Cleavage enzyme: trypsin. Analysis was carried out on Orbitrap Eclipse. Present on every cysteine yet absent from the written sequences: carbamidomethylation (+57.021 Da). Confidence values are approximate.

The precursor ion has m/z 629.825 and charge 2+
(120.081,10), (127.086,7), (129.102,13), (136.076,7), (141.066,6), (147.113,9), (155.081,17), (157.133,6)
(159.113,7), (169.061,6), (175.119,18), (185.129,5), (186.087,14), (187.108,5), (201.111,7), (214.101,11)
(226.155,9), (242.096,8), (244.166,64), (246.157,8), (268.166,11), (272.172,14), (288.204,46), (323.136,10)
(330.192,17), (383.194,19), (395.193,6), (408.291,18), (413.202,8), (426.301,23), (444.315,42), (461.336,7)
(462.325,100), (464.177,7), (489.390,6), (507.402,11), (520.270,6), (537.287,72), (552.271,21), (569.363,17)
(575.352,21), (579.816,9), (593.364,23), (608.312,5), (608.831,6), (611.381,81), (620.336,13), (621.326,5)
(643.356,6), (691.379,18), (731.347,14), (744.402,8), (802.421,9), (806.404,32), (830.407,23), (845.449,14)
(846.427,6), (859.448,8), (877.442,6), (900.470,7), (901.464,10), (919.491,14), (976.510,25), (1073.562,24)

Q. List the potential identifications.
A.
* ANPGLDAGGYVPK (confidence 99%)

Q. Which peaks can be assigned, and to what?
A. 129.10 = y1-18; 136.08 = Imm-Y; 147.11 = y1; 169.06 = b2-17; 186.09 = b2; 226.16 = y2-18; 244.17 = y2; 268.17 = PGL internal; 323.14 = b4-17; 383.19 = PGLD internal; 395.19 = y8-17^2; 537.29 = y11^2; 620.34 = y6; 691.38 = y7; 806.40 = y8; 919.49 = y9; 976.51 = y10; 1073.56 = y11

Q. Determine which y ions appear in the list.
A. y1, y2, y6, y7, y8, y9, y10 and y11.

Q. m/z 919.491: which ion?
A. Identity of m/z 919.491: y9 - the last 9 residues (LDAGGYVPK), charge 1+.